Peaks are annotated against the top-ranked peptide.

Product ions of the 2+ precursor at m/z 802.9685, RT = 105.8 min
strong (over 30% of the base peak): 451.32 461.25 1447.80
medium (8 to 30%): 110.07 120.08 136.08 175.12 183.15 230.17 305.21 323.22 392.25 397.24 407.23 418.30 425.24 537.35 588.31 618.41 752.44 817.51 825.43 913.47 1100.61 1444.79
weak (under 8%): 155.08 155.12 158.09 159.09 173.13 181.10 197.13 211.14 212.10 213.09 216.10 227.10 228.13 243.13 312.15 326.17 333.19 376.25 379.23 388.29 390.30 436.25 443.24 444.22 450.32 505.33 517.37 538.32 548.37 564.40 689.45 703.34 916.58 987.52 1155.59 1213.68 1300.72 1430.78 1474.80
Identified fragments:
y1 +R 175.12
y3 +SA 333.19
y4 +Q 461.25
y9 987.52
y10 +L 1100.61
y11 +I 1213.68
b1 +[TMTpro]-S 392.25
b2 +I 505.33
b3 +L 618.41
b4 +A 689.45
b5 +Q 817.51
b6 +V 916.58
y1-NH3 158.09
y4-H2O 443.24
y4-NH3 444.22
tag ion 305.21
Assignment: [TMTpro]-SILAQVLDQSAR (99%)
Modified residues: a TMTpro tag on the N-terminus | Molecular formula: C63[13C]7H122N18[15N]2O22 | Theoretical neutral mass: 1603.9218 Da | Mass error: +0.4 ppm | Share of listed intensity explained: 25% | Backbone bonds with an ion: 9 of 11 | Protein: Programmed cell death protein 5 (Pdcd5, P56812) | Organism: Mus musculus | Specificity: one end was not made by the enzyme | Order taken from the database: L7-D8, S10-A11

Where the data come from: Sample: Mus musculus. Conditions of this sample: material: chondrocytes; extract: total protein (unenriched); fraction: 04. Protease used: trypsin. Instrument used: Orbitrap Fusion Lumos.